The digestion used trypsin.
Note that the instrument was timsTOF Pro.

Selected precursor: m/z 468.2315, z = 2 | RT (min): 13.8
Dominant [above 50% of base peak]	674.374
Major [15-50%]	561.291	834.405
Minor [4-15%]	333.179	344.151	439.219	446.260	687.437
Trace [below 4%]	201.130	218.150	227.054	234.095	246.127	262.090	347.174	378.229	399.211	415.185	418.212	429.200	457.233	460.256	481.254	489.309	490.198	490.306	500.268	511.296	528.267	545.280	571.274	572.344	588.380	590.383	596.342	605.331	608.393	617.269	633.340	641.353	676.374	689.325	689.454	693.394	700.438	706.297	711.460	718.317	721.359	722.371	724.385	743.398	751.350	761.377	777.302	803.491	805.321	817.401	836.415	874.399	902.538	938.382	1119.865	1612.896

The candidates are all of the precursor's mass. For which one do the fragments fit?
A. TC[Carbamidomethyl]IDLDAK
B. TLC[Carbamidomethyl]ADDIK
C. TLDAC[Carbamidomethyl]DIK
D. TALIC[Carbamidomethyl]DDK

Candidate A, TC[Carbamidomethyl]IDLDAK.

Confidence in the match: secure
Assignments: y(2) at 218.150, y(3) at 333.179, y(4) at 446.260, y(5) at 561.291, y(6) at 674.374, y(7) at 834.405, b(2) at 262.090, b(4) at 490.198, b(6) at 718.317, a(2) at 234.095, a(3) at 347.174, int. DLDA at 415.185, int. IDLD at 457.233